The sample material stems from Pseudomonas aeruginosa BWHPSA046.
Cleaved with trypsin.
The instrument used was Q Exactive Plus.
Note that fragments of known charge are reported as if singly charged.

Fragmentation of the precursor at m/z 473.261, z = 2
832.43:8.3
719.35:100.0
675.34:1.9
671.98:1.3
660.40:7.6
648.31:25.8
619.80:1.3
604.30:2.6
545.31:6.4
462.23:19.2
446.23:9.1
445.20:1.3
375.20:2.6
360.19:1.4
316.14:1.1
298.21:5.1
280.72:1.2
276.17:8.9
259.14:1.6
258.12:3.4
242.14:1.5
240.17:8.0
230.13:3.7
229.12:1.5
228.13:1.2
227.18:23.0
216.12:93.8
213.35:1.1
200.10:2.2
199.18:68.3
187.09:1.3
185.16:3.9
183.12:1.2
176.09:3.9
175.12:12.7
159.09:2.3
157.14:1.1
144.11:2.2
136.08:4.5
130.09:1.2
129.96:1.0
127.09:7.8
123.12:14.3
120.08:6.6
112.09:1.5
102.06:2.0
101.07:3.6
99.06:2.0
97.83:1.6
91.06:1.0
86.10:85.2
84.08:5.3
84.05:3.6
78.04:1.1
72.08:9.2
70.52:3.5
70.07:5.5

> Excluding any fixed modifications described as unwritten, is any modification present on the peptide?
No modifications to list.

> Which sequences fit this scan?
LIAWGETR
Estimated confidence: secure
Next best: none

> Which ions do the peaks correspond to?
84.05 [E-H2O immonium], 86.10 [L/I immonium], 102.06 [E immonium], 112.09 [R-NH3 immonium], 159.09 [W immonium], 175.12 [y1+], 199.18 [a2+], 227.18 [b2+], 230.13 [int(AW-CO)], 258.12 [int(AW)], 259.14 [y2-NH3+], 276.17 [y2+], 298.21 [b3+], 316.14 [y5-NH3++], 445.20 [y4-NH3+], 462.23 [y4+], 648.31 [y5+], 719.35 [y6+], 832.43 [y7+]